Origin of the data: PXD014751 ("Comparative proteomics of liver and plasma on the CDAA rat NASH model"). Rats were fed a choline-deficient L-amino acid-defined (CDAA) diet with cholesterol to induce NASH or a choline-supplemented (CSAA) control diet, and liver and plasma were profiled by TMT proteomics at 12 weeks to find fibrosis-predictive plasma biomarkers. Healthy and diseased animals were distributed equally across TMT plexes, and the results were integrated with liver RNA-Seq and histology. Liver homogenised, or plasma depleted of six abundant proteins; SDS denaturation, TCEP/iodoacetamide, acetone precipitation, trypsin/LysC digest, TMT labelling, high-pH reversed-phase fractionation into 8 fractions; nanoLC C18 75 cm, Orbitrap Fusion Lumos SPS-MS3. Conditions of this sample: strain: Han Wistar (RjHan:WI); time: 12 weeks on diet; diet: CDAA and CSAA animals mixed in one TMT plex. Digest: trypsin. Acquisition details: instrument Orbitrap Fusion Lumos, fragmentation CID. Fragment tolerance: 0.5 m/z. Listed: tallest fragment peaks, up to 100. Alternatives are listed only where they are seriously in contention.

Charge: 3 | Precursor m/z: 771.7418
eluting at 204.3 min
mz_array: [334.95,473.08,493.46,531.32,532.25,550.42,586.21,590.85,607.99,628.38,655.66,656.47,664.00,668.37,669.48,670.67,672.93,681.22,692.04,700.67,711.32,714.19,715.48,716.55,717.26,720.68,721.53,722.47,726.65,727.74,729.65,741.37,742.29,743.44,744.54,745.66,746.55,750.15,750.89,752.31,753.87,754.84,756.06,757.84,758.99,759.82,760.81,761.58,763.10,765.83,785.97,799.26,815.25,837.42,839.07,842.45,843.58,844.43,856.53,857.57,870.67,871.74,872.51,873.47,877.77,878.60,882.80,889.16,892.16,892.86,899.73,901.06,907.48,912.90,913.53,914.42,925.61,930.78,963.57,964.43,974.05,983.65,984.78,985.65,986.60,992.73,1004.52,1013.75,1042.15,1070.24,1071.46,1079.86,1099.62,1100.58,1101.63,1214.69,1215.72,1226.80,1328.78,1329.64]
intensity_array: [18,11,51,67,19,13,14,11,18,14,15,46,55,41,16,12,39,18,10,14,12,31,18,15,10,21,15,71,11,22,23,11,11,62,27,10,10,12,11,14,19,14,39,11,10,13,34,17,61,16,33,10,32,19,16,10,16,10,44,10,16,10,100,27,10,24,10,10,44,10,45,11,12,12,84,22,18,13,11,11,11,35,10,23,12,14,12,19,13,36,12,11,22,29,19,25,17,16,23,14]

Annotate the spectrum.
531.32 → y5
668.37 → y6
872.51 → y8
985.65 → y9
493.46 → y9²⁺
1100.58 → y10
1214.69 → y11
607.99 → y11²⁺
729.65 → y13²⁺
785.97 → y14²⁺
843.58 → y15²⁺
901.06 → y16²⁺
628.38 → b4
743.44 → b5
856.53 → b6
913.53 → b7
1099.62 → b8
1328.78 → b10
750.15 → b12²⁺
892.16 → b14²⁺
1013.75 → b17²⁺
1070.24 → b18²⁺
532.25 → y5 13C
669.48 → y6 13C
744.54 → b5 13C
857.57 → b6 13C
873.47 → y8 13C
914.42 → b7 13C
986.60 → y9 13C
1101.63 → y10 13C
1215.72 → y11 13C
1329.64 → b10 13C

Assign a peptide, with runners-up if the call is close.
{"[TMT6plex]-VLADDLGWNDLGFHGSVIR": "99%"}

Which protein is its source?
Arylsulfatase B (Arsb, P50430), residues 45 to 63.

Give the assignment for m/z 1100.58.
m/z 1100.58 is labelled y10, which refers to the last 10 residues (DLGFHGSVIR), charge 1+.